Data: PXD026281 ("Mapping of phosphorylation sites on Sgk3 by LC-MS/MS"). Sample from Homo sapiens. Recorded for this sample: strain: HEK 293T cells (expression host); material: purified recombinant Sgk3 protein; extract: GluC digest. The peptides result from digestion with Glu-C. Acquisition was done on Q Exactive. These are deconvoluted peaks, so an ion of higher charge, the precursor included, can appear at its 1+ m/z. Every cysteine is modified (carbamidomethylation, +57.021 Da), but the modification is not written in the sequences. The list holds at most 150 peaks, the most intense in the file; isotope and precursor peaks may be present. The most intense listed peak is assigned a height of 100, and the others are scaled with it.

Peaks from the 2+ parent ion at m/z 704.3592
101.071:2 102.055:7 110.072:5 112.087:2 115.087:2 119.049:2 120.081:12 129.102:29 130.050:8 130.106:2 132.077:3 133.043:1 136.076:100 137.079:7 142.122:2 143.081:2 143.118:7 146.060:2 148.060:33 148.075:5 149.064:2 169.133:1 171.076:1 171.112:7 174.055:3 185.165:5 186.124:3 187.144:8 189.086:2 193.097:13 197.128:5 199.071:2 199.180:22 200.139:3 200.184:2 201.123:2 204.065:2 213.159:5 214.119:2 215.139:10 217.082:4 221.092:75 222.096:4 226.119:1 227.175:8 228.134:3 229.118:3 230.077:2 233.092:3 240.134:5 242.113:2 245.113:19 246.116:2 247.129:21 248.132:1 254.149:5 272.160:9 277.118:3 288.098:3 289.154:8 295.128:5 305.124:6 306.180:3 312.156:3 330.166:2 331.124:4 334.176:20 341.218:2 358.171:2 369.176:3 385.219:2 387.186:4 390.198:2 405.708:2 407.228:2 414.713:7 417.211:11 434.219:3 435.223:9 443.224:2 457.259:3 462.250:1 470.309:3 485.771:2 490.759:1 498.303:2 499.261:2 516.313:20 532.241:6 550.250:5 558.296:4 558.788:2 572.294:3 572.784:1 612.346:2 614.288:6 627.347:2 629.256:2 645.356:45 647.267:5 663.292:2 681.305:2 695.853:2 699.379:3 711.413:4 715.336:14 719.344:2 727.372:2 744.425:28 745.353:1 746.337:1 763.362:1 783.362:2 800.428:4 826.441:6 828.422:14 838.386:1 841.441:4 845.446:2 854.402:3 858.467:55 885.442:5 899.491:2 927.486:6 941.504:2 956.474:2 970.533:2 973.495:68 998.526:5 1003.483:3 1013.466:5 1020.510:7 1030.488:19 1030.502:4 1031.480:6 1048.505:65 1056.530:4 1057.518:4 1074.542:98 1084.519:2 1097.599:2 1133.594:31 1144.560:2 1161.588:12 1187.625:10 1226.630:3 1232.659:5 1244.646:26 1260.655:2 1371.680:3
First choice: YGLTDNVERIVE
Estimated probability: 0.99
Modified residues: none
Formula: C61H98N16O22
Monoisotopic mass: 1406.7042 Da
Explained intensity: 73%
Bonds covered: 11 of 11
From protein: Protein dpy-30 homolog (DPY30, Q9C005)
Location: 21-32
Neutral mass: 1406.704 Da
Residues whose order the peaks leave open: none
Peak identities: immonium E at 102.055 | immonium R-NH3 at 112.087 | y1-H2O+ at 130.050 | immonium Y at 136.076 | immonium Y M+1 at 137.079 | int(GL-CO) at 143.118 | y1+ at 148.060 | y1+ M+1 at 149.064 | int(GL) at 171.112 | int(IV-CO) at 185.165 | int(NV-CO) at 186.124 | int(LT-CO) at 187.144 | int(TD-CO) at 189.086 | a2+ at 193.097 | int(LT-H2O) at 197.128 | int(TD-H2O) at 199.071 | int(IV) at 213.159 | int(NV) at 214.119 | int(LT) at 215.139 | int(TD) at 217.082 | b2+ at 221.092 | b2+ M+1 at 222.096 | y2-H2O+ at 229.118 | int(DN) at 230.077 | y2+ at 247.129 | y2+ M+1 at 248.132 | int(GLT-H2O) at 254.149 | int(GLT) at 272.160 | a3+ at 306.180 | int(LTD-H2O) at 312.156 | int(LTD) at 330.166 | int(TDN) at 331.124 | b3+ at 334.176 | int(VER) at 385.219 | int(GLTD) at 387.186 | a4+ at 407.228 | b4-H2O+ at 417.211 | b4+ at 435.223 | y4-H2O+ at 498.303 | int(NVER) at 499.261 | y4+ at 516.313 | b5-H2O+ at 532.241 | b5+ at 550.250 | b10-H2O++ at 572.294 | b10-NH3++ at 572.784 | y5-H2O+ at 627.347 | y5+ at 645.356 | b6-NH3+ at 647.267 | y6+ at 744.425 | b7-H2O+ at 745.353 | b7-NH3+ at 746.337 | b7+ at 763.362 | y7-NH3+ at 841.441 | y7+ at 858.467 | y8-NH3+ at 956.474 | y8+ at 973.495 | a9+ at 1020.510 | b9-H2O+ at 1030.502 | b9+ at 1048.505 | y9-H2O+ at 1056.530 | y9-NH3+ at 1057.518 | y9+ at 1074.542 | a10+ at 1133.594 | b10-NH3+ at 1144.560 | b10+ at 1161.588 | y10+ at 1187.625 | y11-H2O+ at 1226.630 | a11+ at 1232.659 | y11+ at 1244.646 | b11+ at 1260.655